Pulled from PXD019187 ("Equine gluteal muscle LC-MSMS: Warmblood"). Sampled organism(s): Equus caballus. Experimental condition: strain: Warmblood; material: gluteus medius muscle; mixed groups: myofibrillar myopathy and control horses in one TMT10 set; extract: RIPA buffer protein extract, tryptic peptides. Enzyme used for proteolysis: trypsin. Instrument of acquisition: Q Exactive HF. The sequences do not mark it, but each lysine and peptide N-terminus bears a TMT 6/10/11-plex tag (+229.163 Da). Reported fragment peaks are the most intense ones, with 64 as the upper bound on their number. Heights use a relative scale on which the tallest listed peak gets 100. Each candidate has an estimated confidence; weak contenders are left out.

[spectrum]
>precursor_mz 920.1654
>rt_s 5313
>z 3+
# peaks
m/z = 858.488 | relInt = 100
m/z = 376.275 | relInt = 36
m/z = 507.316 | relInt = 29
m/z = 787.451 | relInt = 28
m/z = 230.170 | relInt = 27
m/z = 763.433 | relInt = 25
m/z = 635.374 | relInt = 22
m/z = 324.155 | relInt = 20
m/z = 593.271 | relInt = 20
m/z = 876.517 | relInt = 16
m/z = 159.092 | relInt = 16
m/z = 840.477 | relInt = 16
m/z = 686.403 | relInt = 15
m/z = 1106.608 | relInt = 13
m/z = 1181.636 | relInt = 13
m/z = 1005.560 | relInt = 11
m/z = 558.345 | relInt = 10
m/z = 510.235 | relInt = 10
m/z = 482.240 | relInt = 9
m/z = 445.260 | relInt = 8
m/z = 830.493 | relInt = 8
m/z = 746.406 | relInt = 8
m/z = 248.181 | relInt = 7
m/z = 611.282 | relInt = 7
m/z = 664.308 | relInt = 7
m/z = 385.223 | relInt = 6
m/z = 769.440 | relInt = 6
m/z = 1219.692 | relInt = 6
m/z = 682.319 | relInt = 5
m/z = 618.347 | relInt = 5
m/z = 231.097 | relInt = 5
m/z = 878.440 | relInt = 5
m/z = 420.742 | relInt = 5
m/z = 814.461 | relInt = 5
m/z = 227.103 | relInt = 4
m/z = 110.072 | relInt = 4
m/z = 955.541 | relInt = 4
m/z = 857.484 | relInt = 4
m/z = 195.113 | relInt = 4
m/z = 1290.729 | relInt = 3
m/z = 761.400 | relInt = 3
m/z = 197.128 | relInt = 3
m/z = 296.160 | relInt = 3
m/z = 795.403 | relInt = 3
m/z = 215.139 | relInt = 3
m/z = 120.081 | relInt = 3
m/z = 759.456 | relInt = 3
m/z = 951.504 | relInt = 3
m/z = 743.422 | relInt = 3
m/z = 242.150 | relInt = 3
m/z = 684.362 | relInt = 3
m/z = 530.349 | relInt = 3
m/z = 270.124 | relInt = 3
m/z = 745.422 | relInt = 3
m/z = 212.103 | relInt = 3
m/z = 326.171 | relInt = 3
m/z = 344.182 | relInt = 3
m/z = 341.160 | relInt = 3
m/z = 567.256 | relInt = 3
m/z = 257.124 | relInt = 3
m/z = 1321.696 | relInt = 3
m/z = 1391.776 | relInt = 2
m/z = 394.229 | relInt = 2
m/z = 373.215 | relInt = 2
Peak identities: y1 +K 376.275; y2 +M 507.316; y3 +Q 635.374; y4 +Q 763.433; y5 +I 876.517; y6 +E 1005.560; y7 +T 1106.608; y8 +L 1219.692; y9 +A 1290.729; y10 +T 1391.776; b2 +SQ 445.260; b3 +L 558.345; b4 +Q 686.403; b5 +T 787.451; b6 +A 858.488; b7 +P 955.541; b9 +PE 1181.636; y3-NH3 618.347; y4-H2O 745.422; y4-NH3 746.406; b5-H2O 769.440; b6-H2O 840.477; a3 530.349; a5 759.456; a6 830.493; internal PP 195.113; internal LT-H2O 197.128; internal LT 215.139; internal PE 227.103; internal TE 231.097; internal QL 242.150; internal QQ 257.124; internal PPE 324.155; internal LTE-H2O 326.171; internal LTE 344.182; internal PPEW 510.235; internal PPEWT 611.282; internal PPEWTA 682.319; W immonium 159.092; intact tag 230.170
Potential peptides: {"SQLQTAPPEWTALTEIQQMK": "very high, 99%"}
Bond coverage: 17 of 19; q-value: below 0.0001; Residues the ladder does not order: S1-Q2, P8-E9